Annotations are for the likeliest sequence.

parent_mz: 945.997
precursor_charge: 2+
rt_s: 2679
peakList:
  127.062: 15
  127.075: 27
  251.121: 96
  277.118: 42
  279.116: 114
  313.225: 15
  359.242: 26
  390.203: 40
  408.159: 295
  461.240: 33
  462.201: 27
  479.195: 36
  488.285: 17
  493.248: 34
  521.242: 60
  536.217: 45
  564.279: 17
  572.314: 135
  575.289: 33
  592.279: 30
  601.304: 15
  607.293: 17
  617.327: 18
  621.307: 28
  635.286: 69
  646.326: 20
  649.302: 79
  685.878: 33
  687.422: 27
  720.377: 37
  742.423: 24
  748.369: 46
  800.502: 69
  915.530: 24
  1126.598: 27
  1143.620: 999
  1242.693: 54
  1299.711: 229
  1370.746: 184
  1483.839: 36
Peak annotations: 359.242 y3 +ALR; 488.285 y4 +E; 687.422 y6 +AK; 800.502 y7 +I; 915.530 y8 +D; 1143.620 y10 +PM; 572.314 y10++; 1242.693 y11 +V; 1299.711 y12 +G; 1370.746 y13 +A; 685.878 y13++; 1483.839 y14 +I; 742.423 y14++; 279.116 b2 +MF; 408.159 b3 +E; 521.242 b4 +I; 592.279 b5 +A; 649.302 b6 +G; 748.369 b7 +V; 1126.598 y10-NH3; 251.121 a2; 493.248 a4; 621.307 a6; 720.377 a7; 277.118 internal FE; 313.225 internal IAK; 390.203 internal FEI; 461.240 internal FEIA
Best hit: MFEIAGVPMDIAKEALR (prob. 99%)
PTMs: none; Chemical formula: C84H139N21O24S2; Calculated monoisotopic mass: 1889.9743 Da; Taxon: Cellulophaga lytica; Peptide ends: one end was not made by the enzyme; Order not shown by the fragments: M1-F2, P8-M9, A12-K13, A15-R17

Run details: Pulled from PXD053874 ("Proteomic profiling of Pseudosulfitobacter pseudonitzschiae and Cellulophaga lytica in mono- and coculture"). Species listed for the study: Cellulophaga lytica and Pseudosulfitobacter pseudonitzschiae. Experimental condition: material: cells from agar colonies; medium: RMAR agar (1.2% agar). The digestion used trypsin. How were the spectra acquired? On Orbitrap Exploris 480, using HCD.